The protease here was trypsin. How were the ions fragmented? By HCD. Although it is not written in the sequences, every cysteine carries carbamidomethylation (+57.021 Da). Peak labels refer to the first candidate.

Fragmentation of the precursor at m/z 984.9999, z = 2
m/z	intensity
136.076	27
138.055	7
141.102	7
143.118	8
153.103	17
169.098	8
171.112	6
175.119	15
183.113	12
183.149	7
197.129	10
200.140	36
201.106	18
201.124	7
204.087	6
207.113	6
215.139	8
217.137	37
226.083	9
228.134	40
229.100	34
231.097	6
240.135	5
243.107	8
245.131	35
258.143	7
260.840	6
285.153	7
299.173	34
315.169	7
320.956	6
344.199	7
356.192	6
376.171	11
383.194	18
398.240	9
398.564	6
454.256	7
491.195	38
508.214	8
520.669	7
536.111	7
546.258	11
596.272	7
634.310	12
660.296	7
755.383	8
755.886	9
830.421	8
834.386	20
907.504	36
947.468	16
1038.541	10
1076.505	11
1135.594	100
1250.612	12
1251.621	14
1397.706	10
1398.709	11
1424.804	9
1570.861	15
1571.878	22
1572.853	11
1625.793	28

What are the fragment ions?
y_1 = 175.119; y_7 = 907.504; y_8 = 1038.541; y_9 = 1135.594; y_10 = 1250.612; y_11 = 1397.706; y_13 = 1625.793; b_2 = 245.131; b_3 = 344.199; b_7 = 834.386; a_2 = 217.137; internal PMFD = 491.195; immonium Y = 136.076; y_10 isotope = 1251.621; y_11 isotope = 1398.709

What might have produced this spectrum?
#1 MIVPMFDPMPPLYYVR 0.99
Likely co-fragmented peptide: NIAVGGGLLLLLAETQEEK (2+), giving b_2 = 228.134; b_3 = 299.173; b_4 = 398.240; y_8 = 947.468; y_15 = 1570.861